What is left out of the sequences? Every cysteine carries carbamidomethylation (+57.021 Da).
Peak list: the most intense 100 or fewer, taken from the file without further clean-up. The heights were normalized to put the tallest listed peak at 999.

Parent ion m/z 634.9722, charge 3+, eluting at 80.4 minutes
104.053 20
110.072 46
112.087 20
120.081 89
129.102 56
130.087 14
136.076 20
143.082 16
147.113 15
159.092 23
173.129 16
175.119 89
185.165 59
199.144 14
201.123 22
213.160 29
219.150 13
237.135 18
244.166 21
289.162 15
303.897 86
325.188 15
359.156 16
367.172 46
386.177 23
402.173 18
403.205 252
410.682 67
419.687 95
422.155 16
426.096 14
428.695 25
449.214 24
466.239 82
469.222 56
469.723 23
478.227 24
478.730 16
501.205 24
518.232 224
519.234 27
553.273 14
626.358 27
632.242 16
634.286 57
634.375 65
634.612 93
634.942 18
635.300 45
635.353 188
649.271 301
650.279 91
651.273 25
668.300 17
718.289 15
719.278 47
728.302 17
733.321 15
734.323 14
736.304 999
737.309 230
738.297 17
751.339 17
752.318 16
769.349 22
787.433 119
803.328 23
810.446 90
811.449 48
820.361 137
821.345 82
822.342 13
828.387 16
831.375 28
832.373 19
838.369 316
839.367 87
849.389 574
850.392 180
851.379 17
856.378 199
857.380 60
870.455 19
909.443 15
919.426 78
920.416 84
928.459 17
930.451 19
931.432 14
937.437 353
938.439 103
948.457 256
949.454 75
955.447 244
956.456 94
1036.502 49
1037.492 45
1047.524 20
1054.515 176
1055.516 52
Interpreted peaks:
104.053: Imm-M
110.072: Imm-H
112.087: Imm-R-NH3
173.129: int. LS-CO
175.119: y1+
185.165: int. VL-CO
199.144: int. VV
201.123: int. LS
213.160: int. VL
237.135: int. HV
289.162: y2+
367.172: b3+
386.177: y3-NH3+
403.205: y3+
419.687: b8-H2O++
428.695: b8++
449.214: b4-NH3+
466.239: b4+
469.222: b9-H2O++
469.723: b9-H2O++ iso1
478.227: b9++
478.730: b9++ iso1
501.205: y4-NH3+
518.232: y4+
519.234: y4+ iso1
553.273: b5+
632.242: y5-NH3+
649.271: y5+
650.279: y5+ iso1
651.273: b6-NH3+
668.300: b6+
718.289: y6-H2O+
719.278: y6-NH3+
736.304: y6+
737.309: y6+ iso1
751.339: b7-H2O+
752.318: b7-NH3+
769.349: b7+
828.387: y15-H2O++
831.375: y7-H2O+
832.373: y7-H2O+ iso1
838.369: b8-H2O+
839.367: b8-H2O+ iso1
849.389: y7+
850.392: y7+ iso1
856.378: b8+
857.380: b8+ iso1
930.451: y8-H2O+
931.432: y8-NH3+
937.437: b9-H2O+
938.439: b9-H2O+ iso1
948.457: y8+
949.454: y8+ iso1
955.447: b9+
956.456: b9+ iso1
1036.502: b10-H2O+
1037.492: b10-NH3+
1047.524: y9+
1054.515: b10+
1055.516: b10+ iso1
Sequence: QTHVSDTSVVLSMDNNR (high)
Formula: C76H127N25O30S
Theoretical neutral mass: 1901.8901 Da
Mass error: +2.4 ppm
Intensity explained: 77%
Bonds covered: 14 of 16
Order not shown by the fragments: Q1-H3

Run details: Source species: Homo sapiens. The sample: material: stimulated saliva; extract: LysC and trypsin digest; method: nano-LC C18 reversed phase, Q Exactive HF, top12 DDA HCD. Spectra were acquired by HCD fragmentation.